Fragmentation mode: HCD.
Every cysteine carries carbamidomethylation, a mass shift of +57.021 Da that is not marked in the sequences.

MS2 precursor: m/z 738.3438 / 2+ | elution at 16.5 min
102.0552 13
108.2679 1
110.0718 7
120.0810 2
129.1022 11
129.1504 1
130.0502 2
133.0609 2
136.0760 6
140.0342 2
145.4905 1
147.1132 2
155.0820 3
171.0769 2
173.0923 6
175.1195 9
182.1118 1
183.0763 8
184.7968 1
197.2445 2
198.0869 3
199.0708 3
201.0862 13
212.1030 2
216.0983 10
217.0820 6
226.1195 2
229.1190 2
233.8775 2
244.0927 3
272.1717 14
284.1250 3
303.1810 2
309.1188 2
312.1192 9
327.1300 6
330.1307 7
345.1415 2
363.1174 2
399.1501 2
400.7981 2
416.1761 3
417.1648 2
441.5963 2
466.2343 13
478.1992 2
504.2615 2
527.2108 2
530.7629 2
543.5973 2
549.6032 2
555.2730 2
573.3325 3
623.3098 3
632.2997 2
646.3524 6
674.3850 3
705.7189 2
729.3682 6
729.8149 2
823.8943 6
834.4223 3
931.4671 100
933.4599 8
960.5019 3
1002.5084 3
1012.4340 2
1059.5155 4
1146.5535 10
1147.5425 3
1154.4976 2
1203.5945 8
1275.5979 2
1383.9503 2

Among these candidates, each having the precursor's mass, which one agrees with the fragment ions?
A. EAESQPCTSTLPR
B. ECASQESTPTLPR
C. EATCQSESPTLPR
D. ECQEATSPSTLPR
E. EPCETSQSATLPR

A. b and y ion matches: 13 for A, 2 for B, 4 for C, 3 for D and 3 for E.

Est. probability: 99%
Identified fragments:
y8	931.4671
y2	272.1717
y8²⁺	466.2343
b2	201.0862
a1	102.0552
y10	1146.5535
int SQ	216.0983
b3-H2O	312.1192
y1	175.1195
b2-H2O	183.0763
b3	330.1307
a2	173.0923
int ESQ-H2O	327.1300
int ES	217.0820
y9	1059.5155
y5	573.3325
int ES-H2O	199.0708
y6	674.3850
y7	834.4223
int SQ-H2O	198.0869
int AESQ	416.1761
b5-H2O	527.2108
b4-H2O	399.1501
y11	1275.5979
int QP	226.1195
b4	417.1648
int ESQ	345.1415